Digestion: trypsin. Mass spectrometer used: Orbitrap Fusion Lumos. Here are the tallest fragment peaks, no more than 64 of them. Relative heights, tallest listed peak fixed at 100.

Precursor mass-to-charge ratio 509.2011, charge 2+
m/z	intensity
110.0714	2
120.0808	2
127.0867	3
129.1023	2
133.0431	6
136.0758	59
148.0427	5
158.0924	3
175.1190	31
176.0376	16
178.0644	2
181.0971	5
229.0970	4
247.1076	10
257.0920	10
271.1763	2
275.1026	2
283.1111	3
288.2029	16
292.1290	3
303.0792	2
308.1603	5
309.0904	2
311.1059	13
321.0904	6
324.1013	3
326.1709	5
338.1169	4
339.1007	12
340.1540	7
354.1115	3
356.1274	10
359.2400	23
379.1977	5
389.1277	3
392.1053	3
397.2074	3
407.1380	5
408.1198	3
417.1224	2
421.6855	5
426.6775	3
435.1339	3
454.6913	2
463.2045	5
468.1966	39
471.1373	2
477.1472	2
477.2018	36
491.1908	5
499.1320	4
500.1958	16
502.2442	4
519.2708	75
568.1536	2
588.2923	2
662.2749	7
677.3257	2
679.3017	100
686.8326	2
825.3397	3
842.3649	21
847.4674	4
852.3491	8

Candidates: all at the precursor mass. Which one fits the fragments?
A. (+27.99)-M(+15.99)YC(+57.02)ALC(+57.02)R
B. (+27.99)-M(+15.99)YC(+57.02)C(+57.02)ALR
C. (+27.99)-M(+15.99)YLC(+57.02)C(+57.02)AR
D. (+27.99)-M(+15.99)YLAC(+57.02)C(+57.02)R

Pick B, (+27.99)-M(+15.99)YC(+57.02)C(+57.02)ALR.

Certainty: 0.90
Peak identities:
* 175.12 = y1
* 288.20 = y2
* 359.24 = y3
* 519.27 = y4
* 679.30 = y5
* 340.15 = y5^2
* 842.36 = y6
* 421.69 = y6^2
* 176.04 = b1
* 339.10 = b2
* 499.13 = b3
* 158.09 = y1-NH3
* 271.18 = y2-NH3
* 502.24 = y4-NH3
* 662.27 = y5-NH3
* 825.34 = y6-NH3
* 275.10 = b2-CH4SO
* 321.09 = b2-H2O
* 435.13 = b3-CH4SO
* 148.04 = a1
* 311.11 = a2
* 471.14 = a3
* 477.20 = parent-CH4SO^2
* 500.20 = parent-H2O^2
* 324.10 = int(YC(+57.02))
* 392.11 = int(C(+57.02)C(+57.02)A)
* 133.04 = imm C(cam)
* 136.08 = imm Y